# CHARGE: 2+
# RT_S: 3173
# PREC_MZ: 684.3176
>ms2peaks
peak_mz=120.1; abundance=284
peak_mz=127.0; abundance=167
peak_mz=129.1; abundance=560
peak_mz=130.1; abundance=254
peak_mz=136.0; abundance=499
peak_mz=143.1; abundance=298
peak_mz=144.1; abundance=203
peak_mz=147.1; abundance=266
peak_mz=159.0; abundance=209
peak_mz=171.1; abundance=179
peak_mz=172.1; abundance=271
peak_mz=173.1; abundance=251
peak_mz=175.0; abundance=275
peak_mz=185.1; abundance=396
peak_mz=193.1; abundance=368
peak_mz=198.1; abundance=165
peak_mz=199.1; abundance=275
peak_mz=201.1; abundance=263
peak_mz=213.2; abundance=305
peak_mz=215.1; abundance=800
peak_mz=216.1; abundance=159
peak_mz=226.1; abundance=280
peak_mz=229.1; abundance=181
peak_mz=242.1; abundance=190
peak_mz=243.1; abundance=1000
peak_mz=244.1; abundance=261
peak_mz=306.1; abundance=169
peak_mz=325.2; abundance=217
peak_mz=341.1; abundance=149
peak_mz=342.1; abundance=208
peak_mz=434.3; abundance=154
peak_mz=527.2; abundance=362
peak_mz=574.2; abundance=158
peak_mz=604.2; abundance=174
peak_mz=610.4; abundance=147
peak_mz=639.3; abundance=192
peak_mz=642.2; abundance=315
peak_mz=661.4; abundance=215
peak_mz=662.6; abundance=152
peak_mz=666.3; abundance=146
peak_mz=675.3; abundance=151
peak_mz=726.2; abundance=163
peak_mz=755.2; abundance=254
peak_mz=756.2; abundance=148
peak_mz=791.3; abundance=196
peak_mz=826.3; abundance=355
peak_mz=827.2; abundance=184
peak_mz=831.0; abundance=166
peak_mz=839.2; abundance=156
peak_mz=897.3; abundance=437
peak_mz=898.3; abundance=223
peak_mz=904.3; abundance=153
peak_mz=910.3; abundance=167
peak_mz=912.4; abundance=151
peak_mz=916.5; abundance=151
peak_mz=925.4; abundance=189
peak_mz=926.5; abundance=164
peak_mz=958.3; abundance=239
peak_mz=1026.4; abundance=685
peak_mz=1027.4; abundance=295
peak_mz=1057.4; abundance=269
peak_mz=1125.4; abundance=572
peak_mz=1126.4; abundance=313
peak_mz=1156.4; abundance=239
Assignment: (+57.02)-NAVEAAIDC(+57.02)GYK (fair, 80%)
Peak annotations:
ion	m/z
b2	243.1
a2	215.1
y9	1026.4
y10	1125.4
y1-H2O	129.1
immonium Y	136.0
y8	897.3
y4	527.2
y7	826.3
y5	642.2
y10 iso1	1126.4
y9 iso1	1027.4
b2-NH3	226.1
b1	172.1
y1	147.1
y6	755.2
y8 iso1	898.3
b3	342.1
y7 iso1	827.2
b7	726.2
precursor-H2O 2+	675.3
y6 iso1	756.2

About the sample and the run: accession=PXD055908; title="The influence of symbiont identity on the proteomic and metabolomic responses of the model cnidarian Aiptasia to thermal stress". In terms of species, the sample is from Exaiptasia diaphana. Sample details: material: host tissue fraction (symbionts removed). Proteins were subjected to digestion with trypsin. Instrument = Orbitrap Fusion Lumos; fragmentation = HCD. Expect fragment mass errors of up to 0.5 m/z.